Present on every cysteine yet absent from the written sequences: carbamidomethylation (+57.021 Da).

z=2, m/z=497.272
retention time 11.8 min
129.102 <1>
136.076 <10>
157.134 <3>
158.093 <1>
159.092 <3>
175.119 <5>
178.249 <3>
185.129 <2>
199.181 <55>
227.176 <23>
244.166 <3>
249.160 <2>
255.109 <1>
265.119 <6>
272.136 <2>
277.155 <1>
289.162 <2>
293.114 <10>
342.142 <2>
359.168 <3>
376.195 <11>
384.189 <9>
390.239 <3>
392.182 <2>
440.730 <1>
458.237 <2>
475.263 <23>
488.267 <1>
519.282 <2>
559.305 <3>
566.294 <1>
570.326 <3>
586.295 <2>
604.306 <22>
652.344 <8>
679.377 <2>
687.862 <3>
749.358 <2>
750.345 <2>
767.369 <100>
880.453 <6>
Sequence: LIYEVSNR
Conf.: almost certain
Mods: none
Monoisotopic mass: 992.5291 Da
Intensity explained: 89%
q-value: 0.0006
Stretches of unproven order: none
Assignments: 136.076 = imm. Y; 158.093 = y1-NH3; 175.119 = y1; 199.181 = a2; 227.176 = b2; 249.160 = int(IY-CO); 265.119 = int(YE-CO); 272.136 = y2-NH3; 277.155 = int(IY); 289.162 = y2; 293.114 = int(YE); 359.168 = y3-NH3; 376.195 = y3; 384.189 = y6 2+; 390.239 = b3; 392.182 = int(YEV); 440.730 = y7 2+; 458.237 = y4-NH3; 475.263 = y4; 488.267 = p-H2O 2+; 519.282 = b4; 586.295 = y5-H2O; 604.306 = y5; 749.358 = y6-H2O; 750.345 = y6-NH3; 767.369 = y6; 880.453 = y7

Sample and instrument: The biological source of the sample is Homo sapiens. The sample: material: blood plasma IgG; clinical group: healthy control. Peptides were generated by digestion with trypsin. Instrument: Orbitrap Fusion Lumos (fragmentation by HCD).